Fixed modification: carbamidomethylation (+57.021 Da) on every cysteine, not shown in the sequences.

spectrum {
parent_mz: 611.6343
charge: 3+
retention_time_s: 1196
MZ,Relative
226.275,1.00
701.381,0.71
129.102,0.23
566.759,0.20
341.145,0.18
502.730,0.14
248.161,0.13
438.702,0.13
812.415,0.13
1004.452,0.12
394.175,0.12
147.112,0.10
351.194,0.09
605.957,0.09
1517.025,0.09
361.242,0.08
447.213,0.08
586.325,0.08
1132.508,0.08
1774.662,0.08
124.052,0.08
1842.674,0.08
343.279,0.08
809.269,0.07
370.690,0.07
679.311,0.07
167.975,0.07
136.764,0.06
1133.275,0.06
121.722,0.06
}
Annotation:
- y6, 701.381
- y1-H2O, 129.102
- b10 2+, 566.759
- int PQD, 341.145
- b9 2+, 502.730
- y2, 248.161
- b8 2+, 438.702
- y7-NH3, 812.415
- b9, 1004.452
- b7-H2O 2+, 394.175
- y1, 147.112
- y6 2+, 351.194
- p-NH3 3+, 605.957
- y3, 361.242
- b10, 1132.508
- b12 2+, 679.311
Possible identities:
#1 GTKHDHEAQQPQDITK: highly likely, 90%
PTMs: none
Calculated monoisotopic mass: 1831.8813 Da
Share of listed intensity explained: 57%

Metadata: Species listed for the study: Synechocystis sp. PCC 6803 and Chlamydomonas reinhardtii. The peptides result from digestion with trypsin. The fragmentation method was HCD.